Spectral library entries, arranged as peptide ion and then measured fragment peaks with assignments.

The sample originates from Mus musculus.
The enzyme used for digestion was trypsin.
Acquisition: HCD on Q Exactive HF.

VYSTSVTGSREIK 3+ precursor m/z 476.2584
<peaks>
1) 102.055   36 "immonium E"
2) 110.072   80
3) 116.071   30
4) 129.102   173 "y1-H2O"
5) 130.086   126 "y1-NH3"
6) 136.076   999 "immonium Y"
7) 141.102   36
8) 143.082   34
9) 147.113   204 "y1"
10) 157.097   36
11) 159.113   39
12) 161.092   59 "ST-CO internal"
13) 171.076   47 "ST-H2O internal"
14) 173.128   44 "VT-CO internal"
15) 189.087   68 "ST internal"
16) 200.140   79
17) 201.123   200 "VT internal"
18) 229.118   61
19) 231.116   33
20) 233.092   37 "YS-H2O internal"
21) 235.144   346 "a2"
22) 246.181   45
23) 251.102   37 "YS internal"
24) 258.109   87
25) 260.197   71 "y2"
26) 263.139   71 "b2"
27) 279.097   44
28) 353.194   86
29) 362.198   252
30) 395.724   36 "y7^2"
31) 396.710   80
32) 405.715   179
33) 440.274   31
34) 462.258   50
35) 471.234   32
36) 488.775   69 "y9^2"
37) 519.775   41
38) 520.272   53
39) 525.275   32
40) 539.298   70 "y10^2"
41) 555.300   42
42) 567.294   31
43) 573.808   32 "y11-H2O^2"
44) 582.815   210 "y11^2"
45) 584.312   88
46) 595.294   65
47) 626.341   82
48) 655.342   44 "y12-H2O^2"
49) 662.351   32
50) 664.328   76
51) 664.847   66
52) 681.330   48
53) 682.332   64
54) 689.393   131 "y6"
55) 698.359   133
56) 705.372   37
57) 723.389   218
58) 749.321   40
59) 790.442   325 "y7"
60) 810.425   92
61) 889.519   55 "y8"
62) 905.438   44
63) 976.546   125 "y9"
64) 977.563   51
</peaks>
Posterior probability: 99%

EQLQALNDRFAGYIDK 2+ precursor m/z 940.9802
<peaks>
1) 101.071   94 "immonium Q"
2) 102.055   146 "a1"
3) 104.549   99
4) 104.605   139
5) 129.066   229 "AG internal"
6) 129.103   414 "y1-H2O"
7) 130.086   281 "y1-NH3"
8) 136.076   312 "immonium Y"
9) 147.077   172
10) 147.113   736 "y1"
11) 213.782   121
12) 240.098   393 "b2-H2O"
13) 241.082   90 "b2-NH3"
14) 242.151   244 "QL internal"
15) 244.130   90 "y2-H2O"
16) 258.109   770 "b2"
17) 262.140   957 "y2"
18) 313.187   88 "LQA internal"
19) 325.186   167
20) 353.182   363 "b3-H2O"
21) 370.209   118 "QLQ internal"
22) 371.193   204 "b3"
23) 375.223   450 "y3"
24) 481.242   133 "b4-H2O"
25) 538.289   121 "y4"
26) 552.279   177 "b5-H2O"
27) 570.288   160 "b5"
28) 595.310   263 "y5"
29) 666.343   156 "y6"
30) 747.377   88 "y13-NH3^2"
31) 755.885   177 "y13^2"
32) 812.430   354 "y14^2"
33) 867.940   131 "b15^2"
34) 876.465   160 "y15^2"
35) 923.460   169
36) 923.963   223
37) 931.983   999 "precursor-H2O^2"
38) 933.459   148
39) 969.519   282 "y8"
40) 1068.542   103 "b9"
41) 1084.539   126 "y9"
42) 1181.587   132
43) 1198.593   352 "y10"
44) 1215.606   93 "b10"
45) 1236.597   166
46) 1254.648   94
47) 1286.654   211 "b11"
48) 1311.675   365 "y11"
49) 1343.675   102 "b12"
50) 1344.673   102 "b12 iso1"
51) 1364.659   115
52) 1365.674   147 "y12-NH3"
53) 1382.712   514 "y12"
54) 1478.745   157 "a13"
55) 1488.722   92 "b13-H2O"
56) 1493.749   109 "y13-NH3"
57) 1506.748   358 "b13"
58) 1510.776   228 "y13"
59) 1511.757   191
60) 1591.819   144 "a14"
61) 1619.820   236 "b14"
62) 1623.847   128 "y14"
63) 1624.847   175 "y14 iso1"
64) 1734.862   206 "b15"
</peaks>
Posterior probability: 99%

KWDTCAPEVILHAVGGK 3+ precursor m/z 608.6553
<peaks>
1) 101.071   156
2) 102.055   152 "immonium E"
3) 110.072   442 "immonium H"
4) 120.081   550
5) 129.102   999 "y1-H2O"
6) 130.066   165
7) 130.086   454 "y1-NH3"
8) 136.076   556
9) 147.113   469 "y1"
10) 159.092   514 "immonium W"
11) 171.112   140
12) 173.129   185
13) 175.108   229
14) 181.097   128
15) 183.150   147
16) 185.092   153
17) 186.087   429
18) 199.108   161
19) 201.123   165
20) 203.103   272
21) 227.103   200
22) 249.160   176
23) 261.156   384 "y3"
24) 262.118   132
25) 277.155   125
26) 284.163   117
27) 284.665   168 "y6^2"
28) 329.182   308
29) 333.156   381
30) 341.208   112 "y7^2"
31) 349.151   315
32) 360.224   216 "y4"
33) 431.262   309 "y5"
34) 468.226   176
35) 496.220   164
36) 560.326   314 "y11^2"
37) 564.280   169
38) 567.786   127
39) 568.322   578 "y6"
40) 588.842   149
41) 589.332   127
42) 596.358   117
43) 652.891   507
44) 657.357   651
45) 671.339   157
46) 675.347   171
47) 680.326   120
48) 681.409   538 "y7"
49) 704.360   184
50) 705.299   429 "b6"
51) 737.349   534
52) 757.970   218
53) 794.490   390 "y8"
54) 819.387   219
55) 884.414   130
56) 893.554   183 "y9"
57) 919.368   128
58) 920.435   357
59) 931.396   445 "b8"
60) 989.511   127
61) 1030.467   337 "b9"
62) 1102.588   125
63) 1119.654   268 "y11"
64) 1143.555   171 "b10"
</peaks>
Posterior probability: 99%

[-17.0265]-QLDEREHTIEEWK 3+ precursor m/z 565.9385
<peaks>
1) 101.071   28 "immonium Q"
2) 102.055   26 "immonium E"
3) 104.053   39
4) 110.072   82 "immonium H"
5) 115.087   46
6) 129.102   120 "y1-H2O"
7) 130.086   77 "y1-NH3"
8) 136.076   29
9) 147.113   123 "y1"
10) 153.066   35
11) 159.092   82 "immonium W"
12) 170.093   238
13) 197.128   41 "a2"
14) 198.124   48
15) 218.096   295
16) 226.119   197
17) 229.064   34
18) 244.165   35
19) 246.091   340
20) 286.121   39
21) 328.130   39
22) 333.188   88
23) 345.159   205
24) 354.177   84
25) 425.214   55
26) 432.205   74
27) 446.198   39 "b7^2"
28) 451.921   157
29) 487.721   31 "b8-H2O^2"
30) 496.725   51 "b8^2"
31) 530.266   25
32) 538.298   37
33) 556.314   28
34) 559.934   101 "precursor-H2O^3"
35) 591.277   27 "y4"
36) 604.311   71
37) 613.328   29
38) 617.789   50 "b10^2"
39) 619.848   57
40) 620.341   91
41) 628.853   85
42) 637.366   28
43) 659.861   97
44) 668.383   40
45) 668.868   50
46) 673.304   42 "b11-H2O^2"
47) 677.379   999
48) 682.310   49 "b11^2"
49) 704.365   26 "y5"
50) 717.391   78
51) 726.913   204
52) 731.906   64
53) 754.339   27 "b6"
54) 797.427   65
55) 805.409   30 "y6"
56) 816.458   111
57) 929.543   136
58) 1000.576   192
59) 1021.582   45
60) 1110.626   28
61) 1111.611   43
62) 1128.639   248
63) 1207.649   25
64) 1256.697   37
</peaks>
Posterior probability: 99%